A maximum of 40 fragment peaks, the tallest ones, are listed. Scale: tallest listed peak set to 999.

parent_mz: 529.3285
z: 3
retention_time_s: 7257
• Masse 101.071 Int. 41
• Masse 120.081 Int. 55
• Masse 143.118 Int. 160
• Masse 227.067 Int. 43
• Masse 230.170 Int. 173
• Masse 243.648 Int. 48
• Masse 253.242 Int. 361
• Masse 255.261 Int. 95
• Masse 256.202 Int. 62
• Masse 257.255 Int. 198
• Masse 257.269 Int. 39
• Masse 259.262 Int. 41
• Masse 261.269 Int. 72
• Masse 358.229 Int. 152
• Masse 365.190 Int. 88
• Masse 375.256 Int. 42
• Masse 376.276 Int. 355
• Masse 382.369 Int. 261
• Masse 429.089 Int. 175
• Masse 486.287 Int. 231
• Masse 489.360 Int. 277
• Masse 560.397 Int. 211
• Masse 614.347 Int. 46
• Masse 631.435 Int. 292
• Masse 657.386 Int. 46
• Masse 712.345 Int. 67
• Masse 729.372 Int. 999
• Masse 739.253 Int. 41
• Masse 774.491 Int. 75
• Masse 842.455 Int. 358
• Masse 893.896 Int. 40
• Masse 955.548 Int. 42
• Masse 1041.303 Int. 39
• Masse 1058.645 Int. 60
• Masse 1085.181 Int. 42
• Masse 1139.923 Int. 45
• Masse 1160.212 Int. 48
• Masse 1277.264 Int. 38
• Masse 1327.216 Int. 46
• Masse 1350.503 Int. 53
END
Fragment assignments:
- imm Q, 101.071
- intact tag, 230.170
- b1, 358.229
- y1, 376.276
- b2, 486.287
- y2, 489.360
- y3, 560.397
- b3, 614.347
- y4, 631.435
- b4-NH3, 712.345
- b4, 729.372
- b5, 842.455
- b6, 955.548
Leading candidate: [TMT6plex]-QQQDLLAAIK[TMT6plex], very high, 99%
Modified residues: a TMT 6/10/11-plex tag on the N-terminus and a TMT 6/10/11-plex tag on K10
Monoisotopic mass: 1584.9605 Da
Backbone bonds with an ion: 9 of 9
Order not fixed by the main ion series: none

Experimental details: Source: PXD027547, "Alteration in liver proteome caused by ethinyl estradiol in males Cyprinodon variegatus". The sample derives from Cyprinodon variegatus. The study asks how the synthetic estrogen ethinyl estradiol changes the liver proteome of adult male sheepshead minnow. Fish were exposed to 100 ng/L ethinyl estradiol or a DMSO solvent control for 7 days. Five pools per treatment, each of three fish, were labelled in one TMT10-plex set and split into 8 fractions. Experimental condition: run type: fraction series; material: liver; sex: male; TMT mix: 5 ethinyl estradiol 100 ng/L pools and 5 solvent control (DMSO) pools; time: 7 days exposure. The sample was digested using trypsin. What were the spectra measured on? LTQ Orbitrap Elite.